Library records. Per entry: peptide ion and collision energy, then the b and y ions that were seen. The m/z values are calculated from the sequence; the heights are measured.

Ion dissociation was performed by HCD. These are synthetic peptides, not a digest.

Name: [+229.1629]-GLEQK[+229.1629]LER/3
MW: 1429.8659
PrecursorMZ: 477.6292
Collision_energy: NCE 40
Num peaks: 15
175.119 100 y1
287.192 18 b1
304.162 6 y2
387.755 2 y4 2+
400.276 26 b2
417.246 7 y3
451.785 10 y5 2+
507.821 45 b5 2+
516.306 4 y6 2+
529.318 32 b3
564.363 11 b6 2+
572.848 4 y7 2+
628.884 21 b7 2+
657.377 13 b4
1031.605 1 y6

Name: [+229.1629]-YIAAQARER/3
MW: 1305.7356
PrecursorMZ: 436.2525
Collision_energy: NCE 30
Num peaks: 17
175.119 54 y1
266.154 7 y4 2+
304.162 13 y2
330.183 3 y5 2+
365.701 5 y6 2+
393.234 30 b1
401.220 13 y7 2+
457.762 31 y8 2+
502.298 24 b7 2+
506.318 74 b2
531.300 9 y4
566.819 49 b8 2+
577.355 100 b3
648.392 47 b4
659.358 5 y5
776.450 9 b5
801.433 8 y7

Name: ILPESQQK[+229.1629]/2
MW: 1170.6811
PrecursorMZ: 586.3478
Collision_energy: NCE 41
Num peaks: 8
227.175 13 b2
376.276 97 y1
473.264 21 y6 2+
504.334 80 y2
632.393 20 y3
719.425 100 y4
848.468 41 y5
945.520 34 y6

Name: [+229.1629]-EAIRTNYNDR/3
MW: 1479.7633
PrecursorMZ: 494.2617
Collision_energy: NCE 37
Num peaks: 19
175.119 100 y1
284.130 2 y4 2+
290.146 7 y2
350.221 14 b4 2+
359.213 23 b1
400.745 2 b5 2+
404.189 13 y3
430.250 68 b2
457.766 26 b6 2+
469.726 4 y7 2+
526.268 5 y8 2+
539.298 9 b7 2+
543.334 35 b3
561.786 31 y9 2+
567.252 30 y4
596.320 31 b8 2+
653.833 94 b9 2+
681.295 29 y5
782.343 43 y6

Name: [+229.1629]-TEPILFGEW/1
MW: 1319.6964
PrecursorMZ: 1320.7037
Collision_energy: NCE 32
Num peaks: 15
205.097 3 y1
331.218 18 b1
334.140 4 y2
391.161 1 y3
460.260 98 b2
538.230 4 y4
557.313 25 b3
651.314 3 y5
670.397 98 b4
783.481 100 b5
861.451 12 y7
930.550 51 b6
987.571 21 b7
990.493 1 y8
1116.614 35 b8

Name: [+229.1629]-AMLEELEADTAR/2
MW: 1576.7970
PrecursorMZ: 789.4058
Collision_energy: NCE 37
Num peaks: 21
175.119 45 y1
246.156 8 y2
301.207 44 b1
347.204 100 y3
432.248 43 b2
462.231 7 y4
533.268 28 y5
545.332 24 b3
662.310 6 y6
674.374 32 b4
775.394 24 y7
803.417 60 b5
904.437 16 y8
916.501 25 b6
1033.480 16 y9
1045.544 24 b7
1116.581 8 b8
1146.564 18 y10
1231.608 25 b9
1277.604 21 y11
1332.655 3 b10

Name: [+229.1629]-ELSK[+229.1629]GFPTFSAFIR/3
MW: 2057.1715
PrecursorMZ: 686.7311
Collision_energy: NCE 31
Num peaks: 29
175.119 43 y1
288.203 2 y2
359.213 16 b1
435.271 1 y3
458.797 14 b4 2+
469.758 4 y8 2+
472.297 8 b2
487.308 19 b5 2+
506.309 4 y4
559.329 3 b3
560.842 100 b6 2+
593.341 4 y5
609.368 2 b7 2+
659.892 14 b8 2+
733.426 12 b9 2+
740.409 7 y6
750.432 5 y11 2+
776.942 18 b10 2+
793.948 18 y12 2+
812.461 50 b11 2+
841.457 6 y7
850.490 30 y13 2+
885.995 51 b12 2+
938.509 61 y8
942.537 23 b13 2+
973.608 2 b5
1085.578 5 y9
1120.677 6 b6
1142.599 12 y10

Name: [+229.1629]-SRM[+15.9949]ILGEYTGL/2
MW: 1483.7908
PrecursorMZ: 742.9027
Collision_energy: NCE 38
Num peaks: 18
132.102 55 y1
189.123 100 y2
290.171 55 y3
317.202 9 b1
423.757 6 b5 2+
452.268 9 b6 2+
453.234 12 y4
473.303 18 b2
516.789 100 b7 2+
598.321 36 b8 2+
648.845 21 b9 2+
677.355 15 b10 2+
733.423 6 b4
752.383 3 y7
846.507 3 b5
903.528 3 b6
1032.571 24 b7
1195.634 6 b8